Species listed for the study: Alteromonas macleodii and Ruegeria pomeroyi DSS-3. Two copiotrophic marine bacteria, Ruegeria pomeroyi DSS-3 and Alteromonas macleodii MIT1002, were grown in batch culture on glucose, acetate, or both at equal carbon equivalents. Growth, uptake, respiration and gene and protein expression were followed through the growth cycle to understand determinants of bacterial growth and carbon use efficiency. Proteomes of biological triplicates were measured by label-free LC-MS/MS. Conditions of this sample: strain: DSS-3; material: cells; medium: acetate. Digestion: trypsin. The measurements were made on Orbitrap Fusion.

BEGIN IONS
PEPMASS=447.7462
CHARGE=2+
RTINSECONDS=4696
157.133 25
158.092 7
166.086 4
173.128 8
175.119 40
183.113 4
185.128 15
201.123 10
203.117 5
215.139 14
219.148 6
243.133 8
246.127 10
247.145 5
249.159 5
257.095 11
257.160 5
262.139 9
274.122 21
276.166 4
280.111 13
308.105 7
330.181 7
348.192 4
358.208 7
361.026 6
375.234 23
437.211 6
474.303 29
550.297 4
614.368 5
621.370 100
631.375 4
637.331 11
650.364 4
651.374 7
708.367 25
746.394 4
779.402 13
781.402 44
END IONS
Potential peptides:
* LC(cam)FVTVR (confidence 0.99)
Mods: carbamidomethylation on C2; Elemental formula: C40H67N11O10S; Calculated mass: 893.4793 Da; Mass error: -1.6 ppm; Explained intensity: 65%; Bond coverage: 5 of 6; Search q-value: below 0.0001; From protein: FAS1-like dehydratase domain-containing protein (SPO1598, Q5LT16); Residues: 120-126; Organism: Ruegeria pomeroyi; Order not fixed by the main ion series: T5-V6
Fragment ions:
  158.092 y1-NH3
  173.128 internal-VT-CO
  175.119 y1
  183.113 internal-VT-H2O
  201.123 internal-VT
  219.148 internal-FV-CO
  246.127 a2
  247.145 internal-FV
  257.160 y2-NH3
  274.122 b2
  280.111 internal-C(cam)F-CO
  308.105 internal-C(cam)F
  330.181 internal-FVT-H2O
  348.192 internal-FVT
  358.208 y3-NH3
  375.234 y3
  474.303 y4
  621.370 y5
  781.402 y6